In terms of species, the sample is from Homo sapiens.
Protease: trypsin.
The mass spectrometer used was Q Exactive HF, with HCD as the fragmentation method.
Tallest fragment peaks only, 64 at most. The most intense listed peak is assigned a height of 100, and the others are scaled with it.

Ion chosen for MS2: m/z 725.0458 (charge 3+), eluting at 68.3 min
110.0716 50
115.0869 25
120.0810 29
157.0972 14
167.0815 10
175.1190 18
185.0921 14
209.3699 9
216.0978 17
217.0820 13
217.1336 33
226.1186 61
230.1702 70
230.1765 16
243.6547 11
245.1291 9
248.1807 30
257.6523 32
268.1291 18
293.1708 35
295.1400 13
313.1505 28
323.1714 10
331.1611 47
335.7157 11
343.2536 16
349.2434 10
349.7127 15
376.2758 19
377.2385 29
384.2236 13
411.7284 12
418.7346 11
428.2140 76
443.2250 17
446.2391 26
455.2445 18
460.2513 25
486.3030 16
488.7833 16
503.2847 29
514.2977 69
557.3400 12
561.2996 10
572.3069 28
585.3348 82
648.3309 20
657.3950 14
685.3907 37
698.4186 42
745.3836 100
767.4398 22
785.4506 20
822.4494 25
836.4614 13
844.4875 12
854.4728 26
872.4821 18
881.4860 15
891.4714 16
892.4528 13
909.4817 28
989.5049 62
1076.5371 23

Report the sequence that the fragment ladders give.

Precursor (3+) at m/z 725.0458: neutral mass 2172.116 Da.

y ladder, starting at 19.018 for water plus a proton, read from the C-terminus:
y1 175.1190: +156.1012 = R
y? 460.2513: +285.1323 = a gap (could be E + R, or V + W, in either order)
y? 561.2996: +101.0483 = T
y? 648.3309: +87.0313 = S
y? 745.3836: +97.0527 = P
y? 892.4528: +147.0692 = F
y? 989.5049: +97.0521 = P
y? 1076.5371: +87.0322 = S
MH+ exceeds the last y ion by 1096.59, corresponding to an unread stretch

Take a proton (1.007) as the start and read the b series from the N-terminus:
b1 377.2385: +376.2312 = F with the terminal +229.16
b2 514.2977: +137.0592 = H
b3 585.3348: +71.0371 = A
b4 698.4186: +113.0838 = L/I
b5 785.4506: +87.0320 = S
b6 872.4821: +87.0315 = S

Across the two ladders, b 872.4821 to the complement of y 1076.5371: 225.11 = a gap (could be P + Q, in either order)

Reading, N- to C-terminus: [TMT6plex]-FHALSS{225.11}SPFPST{285.1323}R (unresolved stretches are given as masses). Read L as L or I.

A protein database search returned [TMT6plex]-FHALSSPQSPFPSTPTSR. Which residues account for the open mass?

225.11: PQ, 225.111 by calculation
285.1323: PTS, 285.132 by calculation
Whole peptide: calculated 2172.117 Da, measured 2172.116.

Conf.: 0.99
Fragment assignments: 110.07 [immonium H]; 120.08 [immonium F]; 157.10 [internal-SP-CO]; 167.08 [internal-SP-H2O]; 175.12 [y1]; 185.09 [internal-SP]; 216.10 [internal-QS]; 217.13 [internal-PF-CO]; 226.12 [internal-PQ]; 230.17 [cleaved tag]; 245.13 [internal-PF]; 257.65 [b2 2+]; 293.17 [b3 2+]; 295.14 [internal-SPQ-H2O]; 313.15 [internal-SPQ]; 349.24 [a1]; 349.71 [b4 2+]; 377.24 [b1]; 384.22 [b5-H2O 2+]; 443.23 [y4-NH3]; 460.25 [y4]; 486.30 [a2]; 514.30 [b2]; 557.34 [a3]; 561.30 [y5]; 585.33 [b3]; 648.33 [y6]; 698.42 [b4]; 745.38 [y7]; 767.44 [b5-H2O]; 785.45 [b5]; 844.49 [a6]; 854.47 [b6-H2O]; 872.48 [b6]; 892.45 [y8]; 989.50 [y9]; 1076.54 [y10]